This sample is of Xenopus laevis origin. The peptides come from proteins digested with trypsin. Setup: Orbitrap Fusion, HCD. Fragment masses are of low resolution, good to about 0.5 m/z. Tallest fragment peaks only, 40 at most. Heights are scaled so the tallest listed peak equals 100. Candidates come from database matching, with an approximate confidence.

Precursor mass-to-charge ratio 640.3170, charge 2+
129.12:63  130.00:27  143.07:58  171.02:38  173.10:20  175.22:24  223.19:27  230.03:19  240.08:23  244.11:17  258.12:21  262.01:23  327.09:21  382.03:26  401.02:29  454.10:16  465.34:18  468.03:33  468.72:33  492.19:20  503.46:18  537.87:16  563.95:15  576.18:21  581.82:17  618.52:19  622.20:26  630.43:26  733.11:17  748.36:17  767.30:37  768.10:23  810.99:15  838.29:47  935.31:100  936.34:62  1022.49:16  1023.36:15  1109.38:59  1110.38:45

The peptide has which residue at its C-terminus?
Arginine, symbol R.

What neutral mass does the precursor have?
Neutral mass = 2 × (m/z − 1.00728) = 1278.619 Da.

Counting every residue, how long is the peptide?
13 residues in total.

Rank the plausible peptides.
AVSSPAGAFTESR
Estimated probability: 99%

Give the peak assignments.
143.07 a2, 171.02 b2, 175.22 y1, 230.03 a3, 240.08 b3-H2O, 244.11 y2-H2O, 258.12 b3, 262.01 y2, 327.09 b4-H2O, 468.03 y9++, 492.19 y4, 622.20 y5-NH3, 767.30 y7, 838.29 y8, 935.31 y9, 936.34 y9 isotope, 1022.49 y10, 1109.38 y11, 1110.38 y11 isotope

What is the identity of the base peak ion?
The ion at m/z 935.31 is y9, corresponding to the last 9 residues (PAGAFTESR), charge 1+.

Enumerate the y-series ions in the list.
y1, y2, y4, y7, y8, y9, y10 and y11.

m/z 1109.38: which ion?
The ion at m/z 1109.38 is y11, corresponding to the last 11 residues (SSPAGAFTESR), charge 1+.